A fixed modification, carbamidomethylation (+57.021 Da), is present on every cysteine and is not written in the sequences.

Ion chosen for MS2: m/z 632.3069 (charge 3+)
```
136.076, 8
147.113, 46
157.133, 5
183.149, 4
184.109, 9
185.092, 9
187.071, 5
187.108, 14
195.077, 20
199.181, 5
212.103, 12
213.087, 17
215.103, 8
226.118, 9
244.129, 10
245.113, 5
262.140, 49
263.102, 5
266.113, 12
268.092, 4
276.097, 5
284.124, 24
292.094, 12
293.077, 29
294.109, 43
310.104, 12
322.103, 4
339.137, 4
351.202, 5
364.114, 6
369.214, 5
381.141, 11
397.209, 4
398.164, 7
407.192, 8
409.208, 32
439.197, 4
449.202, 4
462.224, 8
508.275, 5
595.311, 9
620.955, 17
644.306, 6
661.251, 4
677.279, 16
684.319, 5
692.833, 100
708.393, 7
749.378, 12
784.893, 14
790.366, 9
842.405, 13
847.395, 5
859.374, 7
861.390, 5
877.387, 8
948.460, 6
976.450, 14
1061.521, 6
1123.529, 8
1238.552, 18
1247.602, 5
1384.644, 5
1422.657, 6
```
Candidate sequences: not identified
Precursor neutral mass: 1893.899 Da

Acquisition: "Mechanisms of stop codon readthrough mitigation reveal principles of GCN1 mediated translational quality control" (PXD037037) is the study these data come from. Species listed for the study: Caenorhabditis elegans and Homo sapiens. The proteins had been digested by trypsin. Peptides were fragmented with HCD and the spectra were recorded on Q Exactive HF.